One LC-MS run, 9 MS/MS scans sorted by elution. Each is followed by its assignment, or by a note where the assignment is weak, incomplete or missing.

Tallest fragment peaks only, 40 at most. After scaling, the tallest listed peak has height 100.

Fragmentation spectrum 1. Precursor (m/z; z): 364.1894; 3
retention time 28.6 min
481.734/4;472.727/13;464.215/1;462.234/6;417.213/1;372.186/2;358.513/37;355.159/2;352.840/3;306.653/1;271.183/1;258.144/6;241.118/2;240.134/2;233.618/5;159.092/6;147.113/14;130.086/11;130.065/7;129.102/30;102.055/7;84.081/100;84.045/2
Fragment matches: y1 at 147.11, y3 at 462.23, y6²⁺ at 417.21, y7²⁺ at 481.73, b2 at 258.14, b3 at 372.19, b7²⁺ at 472.73, y1-H2O at 129.10, y1-NH3 at 130.09, b2-H2O at 240.13, b2-NH3 at 241.12, b3-NH3 at 355.16, b5-NH3²⁺ at 306.65, b7-NH3²⁺ at 464.22, p-NH3³⁺ at 358.51, imm. E-H2O at 84.05, imm. K-NH3 at 84.08, imm. E at 102.06, imm. W at 159.09
Potential peptides:
#1 KENKEWEK [99%]
Molecular formula: C48H75N13O16; Bond coverage: 5 of 7; Protein match: Glutamate--tRNA ligase (gltX, Q88LF6); Species: Pseudomonas putida; Measured neutral mass: 1089.546 Da

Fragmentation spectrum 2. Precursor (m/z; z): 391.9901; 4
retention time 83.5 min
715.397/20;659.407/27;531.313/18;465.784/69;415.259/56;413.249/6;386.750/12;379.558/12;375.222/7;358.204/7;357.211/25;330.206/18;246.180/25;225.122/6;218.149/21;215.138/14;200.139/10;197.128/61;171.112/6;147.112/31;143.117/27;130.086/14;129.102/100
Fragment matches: y1 at 147.11, y2 at 246.18, y3 at 375.22, y5 at 531.31, y7 at 715.40, y7²⁺ at 358.20, b2 at 171.11, b4 at 413.25, y1-H2O at 129.10, y1-NH3 at 130.09, y3-H2O at 357.21, a2 at 143.12, internal PV at 197.13, internal AK at 200.14
Potential peptides:
#1 VAKNPVKLPSGVEVK [99%]
Molecular formula: C71H125N19O20; Bond coverage: 7 of 14; Protein match: Large ribosomal subunit protein uL6 (rplF, Q88QM0); Species: Pseudomonas putida; Measured neutral mass: 1563.931 Da

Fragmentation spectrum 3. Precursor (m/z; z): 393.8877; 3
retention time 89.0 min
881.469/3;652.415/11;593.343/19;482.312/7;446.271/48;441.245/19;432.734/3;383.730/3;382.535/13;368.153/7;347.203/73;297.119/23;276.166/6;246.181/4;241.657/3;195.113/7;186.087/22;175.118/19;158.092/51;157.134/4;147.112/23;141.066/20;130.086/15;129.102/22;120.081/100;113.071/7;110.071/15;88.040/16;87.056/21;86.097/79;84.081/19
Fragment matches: y1 at 147.11, y2 at 246.18, y4 at 482.31, y4²⁺ at 241.66, y6 at 652.42, y7²⁺ at 383.73, y8 at 881.47, y8²⁺ at 441.25, b2 at 186.09, y1-H2O at 129.10, y1-NH3 at 130.09, y8-NH3²⁺ at 432.73, a1 at 87.06, a2 at 158.09, imm. K-NH3 at 84.08, imm. L/I at 86.10, imm. D at 88.04, imm. H at 110.07
Potential peptides:
#1 NALDNGLHVVK [99%]
Molecular formula: C51H86N16O16; Bond coverage: 7 of 10; Protein match: 2-oxoglutarate dehydrogenase E1 component (sucA, Q88FA9); Species: Pseudomonas putida; Measured neutral mass: 1178.641 Da

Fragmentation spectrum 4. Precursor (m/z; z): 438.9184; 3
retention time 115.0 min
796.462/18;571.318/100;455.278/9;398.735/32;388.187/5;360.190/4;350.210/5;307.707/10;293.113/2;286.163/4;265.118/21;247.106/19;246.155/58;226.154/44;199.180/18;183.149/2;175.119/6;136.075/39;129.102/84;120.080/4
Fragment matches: y1 at 175.12, y2 at 246.16, y5 at 571.32, y5²⁺ at 286.16, y6²⁺ at 350.21, y7 at 796.46, y7²⁺ at 398.74, y8²⁺ at 455.28, b2 at 293.11, b3-H2O at 388.19, a2 at 265.12, internal PK at 226.15, imm. Y at 136.08
Potential peptides:
#1 EYIIPKPLDAR [99%]
Molecular formula: C61H99N15O17; Bond coverage: 7 of 10; Protein match: NADP-dependent malic enzyme (maeB, Q88CU5); Species: Pseudomonas putida; Measured neutral mass: 1313.733 Da

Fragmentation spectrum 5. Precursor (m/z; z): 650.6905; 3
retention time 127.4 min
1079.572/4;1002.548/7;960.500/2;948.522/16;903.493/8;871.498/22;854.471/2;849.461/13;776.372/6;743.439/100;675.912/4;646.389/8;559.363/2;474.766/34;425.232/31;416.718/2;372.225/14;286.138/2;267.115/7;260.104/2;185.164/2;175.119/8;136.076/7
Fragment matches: y1 at 175.12, y5 at 559.36, y6 at 646.39, y7 at 743.44, y7²⁺ at 372.23, y8 at 871.50, y9 at 1002.55, b7 at 849.46, b7²⁺ at 425.23, b8 at 948.52, b8²⁺ at 474.77, b9 at 1079.57, y8-NH3 at 854.47, b7-NH3²⁺ at 416.72
Potential peptides:
#1 KVHNELQVMQPSSILAR [80%]
#2 KVHNEIQVMQPSSILAR [10%]
The sequence fits with Ile and with Leu.
Measured neutral mass: 1949.050 Da

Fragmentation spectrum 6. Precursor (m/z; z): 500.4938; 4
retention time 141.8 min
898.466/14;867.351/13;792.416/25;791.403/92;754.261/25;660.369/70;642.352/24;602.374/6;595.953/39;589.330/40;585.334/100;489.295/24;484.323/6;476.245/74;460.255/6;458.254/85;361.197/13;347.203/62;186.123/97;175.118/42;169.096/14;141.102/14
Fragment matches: y1 at 175.12, y3 at 347.20, y4 at 476.25, y5 at 589.33, y6 at 660.37, y7 at 791.40, y8²⁺ at 460.26, y16³⁺ at 595.95, y6-H2O at 642.35, a2 at 186.12
Potential peptides:
#1 NVDGHDAEEIKMAIETAR [90%]
Molecular formula: C82H135N25O31S; Bond coverage: 8 of 17; Protein match: Transketolase (tktA, Q88D62); Species: Pseudomonas putida; Measured neutral mass: 1997.946 Da

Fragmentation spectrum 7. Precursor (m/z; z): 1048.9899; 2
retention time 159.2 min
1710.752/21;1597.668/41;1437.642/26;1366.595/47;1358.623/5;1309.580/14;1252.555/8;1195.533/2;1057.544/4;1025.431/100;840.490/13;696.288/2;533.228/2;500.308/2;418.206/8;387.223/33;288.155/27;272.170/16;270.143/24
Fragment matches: y3 at 418.21, y4 at 533.23, y5 at 696.29, y8 at 1025.43, y10 at 1195.53, y11 at 1252.56, y12 at 1309.58, y13 at 1366.60, y14 at 1437.64, y15 at 1597.67, y16 at 1710.75, b3 at 288.16, b4 at 387.22, b5 at 500.31, b3-H2O at 270.14
Potential peptides:
#1 SSIVIC(+57.02)AGGGGIPTMYDENR [99%]
Molecular formula: C87H141N25O31S2; Bond coverage: 12 of 19; Protein match: Carbamate kinase (arcC, Q88P54); Species: Pseudomonas putida; Measured neutral mass: 2095.965 Da

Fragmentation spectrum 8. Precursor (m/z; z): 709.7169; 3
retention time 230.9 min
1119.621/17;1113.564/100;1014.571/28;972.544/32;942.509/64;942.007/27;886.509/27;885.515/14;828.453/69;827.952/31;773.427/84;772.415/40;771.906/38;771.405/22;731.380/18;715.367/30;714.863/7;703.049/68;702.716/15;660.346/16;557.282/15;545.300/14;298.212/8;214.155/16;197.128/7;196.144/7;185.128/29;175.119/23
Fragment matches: y1 at 175.12, y4 at 545.30, y5 at 731.38, y9 at 1113.56, y9²⁺ at 557.28, b6 at 660.35, b7 at 773.43, b8 at 886.51, b9 at 1014.57, internal IAL at 298.21
Potential peptides:
#1 FRGDIALLQPGLDWLEQR [90%]
Molecular formula: C97H151N27O27; Bond coverage: 7 of 17; Protein match: Cobyric acid synthase (cobQ, Q88M97); Species: Pseudomonas putida; Measured neutral mass: 2126.129 Da

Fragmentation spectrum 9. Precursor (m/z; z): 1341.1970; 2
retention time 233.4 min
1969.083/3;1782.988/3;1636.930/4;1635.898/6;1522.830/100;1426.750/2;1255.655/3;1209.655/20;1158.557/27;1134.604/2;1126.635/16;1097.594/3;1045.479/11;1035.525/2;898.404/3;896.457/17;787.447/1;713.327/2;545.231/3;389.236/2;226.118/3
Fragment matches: y3 at 389.24, y7 at 787.45, y10 at 1126.64, y11 at 1255.66, y14 at 1522.83, y15 at 1635.90, y16 at 1782.99, y23²⁺ at 1209.66, b5 at 545.23, b7 at 713.33, b9 at 898.40, b10 at 1045.48, b11 at 1158.56, internal PQ at 226.12
Potential peptides:
#1 FDPQGPAGQFIPGLEPLEGEIVIEK picked at isotope +1 [90%]
Molecular formula: C124H190N28O38; Bond coverage: 10 of 24; Measured neutral mass: 2680.379 Da (M+1 peak)

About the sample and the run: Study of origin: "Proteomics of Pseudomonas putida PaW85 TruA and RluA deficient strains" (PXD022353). The sample was taken from Pseudomonas putida KT2440. Recorded for this sample: strain: PaW85 (KT2440 isogenic); material: whole cells; genotype: wild type; medium: M9 glucose + casamino acids; time: mid-log phase. Protease: trypsin. Analysis was carried out on LTQ Orbitrap XL.